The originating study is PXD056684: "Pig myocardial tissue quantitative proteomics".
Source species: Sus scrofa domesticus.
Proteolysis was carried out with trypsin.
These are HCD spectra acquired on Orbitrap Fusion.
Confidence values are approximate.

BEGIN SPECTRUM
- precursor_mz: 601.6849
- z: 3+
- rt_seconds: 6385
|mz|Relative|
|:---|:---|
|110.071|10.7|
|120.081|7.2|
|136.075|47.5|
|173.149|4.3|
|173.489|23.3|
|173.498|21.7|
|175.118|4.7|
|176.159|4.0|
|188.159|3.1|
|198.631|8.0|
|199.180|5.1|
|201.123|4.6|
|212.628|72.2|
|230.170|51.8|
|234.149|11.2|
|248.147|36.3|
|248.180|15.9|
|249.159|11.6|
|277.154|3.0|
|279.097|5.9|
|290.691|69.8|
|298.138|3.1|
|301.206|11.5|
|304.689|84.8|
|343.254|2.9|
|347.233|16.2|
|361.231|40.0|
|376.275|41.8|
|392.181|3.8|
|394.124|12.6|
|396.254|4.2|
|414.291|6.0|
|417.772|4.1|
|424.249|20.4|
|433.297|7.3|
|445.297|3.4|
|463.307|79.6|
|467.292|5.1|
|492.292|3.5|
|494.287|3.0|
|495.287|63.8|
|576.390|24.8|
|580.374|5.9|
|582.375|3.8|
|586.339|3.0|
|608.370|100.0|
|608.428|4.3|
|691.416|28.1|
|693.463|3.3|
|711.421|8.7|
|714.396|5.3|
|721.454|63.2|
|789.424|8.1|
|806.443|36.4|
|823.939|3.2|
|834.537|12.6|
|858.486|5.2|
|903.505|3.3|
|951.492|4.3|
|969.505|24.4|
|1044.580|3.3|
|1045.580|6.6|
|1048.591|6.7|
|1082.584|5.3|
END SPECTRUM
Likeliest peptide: [+229.1629]-H[+57.0215]ALIIYDDLSK[+229.1629] 0.90
Elemental formula: C77[13C]8H137N17[15N]2O23 | Calculated mass: 1802.0344 Da | Matched intensity: 76% | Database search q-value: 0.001
Interpreted peaks: 110.071 is immonium H | 136.075 is immonium Y | 201.123 is int LS | 212.628 is b1(2+) | 230.170 is tag ion | 248.147 is b2(2+) | 249.159 is int IY-28 | 277.154 is int IY | 279.097 is int YD | 304.689 is b3(2+) | 361.231 is b4(2+) | 376.275 is y1 | 392.181 is int IYD | 394.124 is int YDD | 396.254 is a1 | 417.772 is b5(2+) | 424.249 is b1 | 445.297 is y2-18 | 463.307 is y2 | 467.292 is a2 | 495.287 is b2 | 576.390 is y3 | 580.374 is a3 | 608.370 is b3 | 691.416 is y4 | 693.463 is a4 | 721.454 is b4 | 789.424 is y5-17 | 806.443 is y5 | 834.537 is b5 | 951.492 is y6-18 | 969.505 is y6 | 1082.584 is y7